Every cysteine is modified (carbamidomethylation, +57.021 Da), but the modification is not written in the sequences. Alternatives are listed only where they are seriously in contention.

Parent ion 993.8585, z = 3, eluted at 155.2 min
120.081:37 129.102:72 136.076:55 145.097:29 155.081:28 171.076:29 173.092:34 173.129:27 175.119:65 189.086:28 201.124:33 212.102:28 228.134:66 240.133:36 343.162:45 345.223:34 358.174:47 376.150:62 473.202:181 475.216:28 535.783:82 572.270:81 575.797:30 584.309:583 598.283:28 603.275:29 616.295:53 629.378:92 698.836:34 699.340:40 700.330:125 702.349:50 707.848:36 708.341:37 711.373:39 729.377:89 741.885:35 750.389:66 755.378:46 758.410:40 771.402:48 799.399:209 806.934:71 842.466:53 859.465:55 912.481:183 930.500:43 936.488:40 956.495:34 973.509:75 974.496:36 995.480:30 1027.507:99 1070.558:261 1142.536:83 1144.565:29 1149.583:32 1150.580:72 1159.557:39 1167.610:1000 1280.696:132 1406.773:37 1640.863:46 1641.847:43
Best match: ATPPYDVQVIDDKGSILPPNTEGNIGIR
Probability correct: 0.90
Elemental formula: C131H211N35O44; Calculated mass: 2978.5349 Da; Matched intensity: 66%; From protein: Acyl-coenzyme A synthetase ACSM1, mitochondrial (ACSM1, Q08AH1); Protein positions: 392-419; Neutral mass: 2978.554 Da; Order taken from the database: A1-T2, P3-I16, G23-I25, G26-I27
Assigned peaks: {"136.076": "immonium Y", "145.097": "a2", "155.081": "b2-H2O", "173.092": "b2", "173.129": "internal-SI-CO", "175.119": "y1", "201.124": "internal-SI", "212.102": "internal-PN", "228.134": "internal-VQ", "343.162": "internal-DVQ", "345.223": "y3", "358.174": "internal-PPY", "376.150": "internal-PYD", "473.202": "internal-PPYD", "475.216": "internal-PYDV", "535.783": "y10^2+", "572.270": "internal-PPYDV", "575.797": "y11-NH3^2+", "584.309": "y11^2+", "603.275": "internal-PYDVQ", "629.378": "y6", "700.330": "internal-PPYDVQ", "702.349": "internal-PYDVQV", "758.410": "y7", "859.465": "y8", "936.488": "y26^3+", "973.509": "y9", "1070.558": "y10", "1150.580": "y11-NH3", "1167.610": "y11", "1280.696": "y12"}

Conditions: The sample under study is from Homo sapiens. Experimental condition: material: breast tumour tissue (FFPE) spiked with super-SILAC mix. Proteolysis was carried out with trypsin. Fragmentation method: HCD.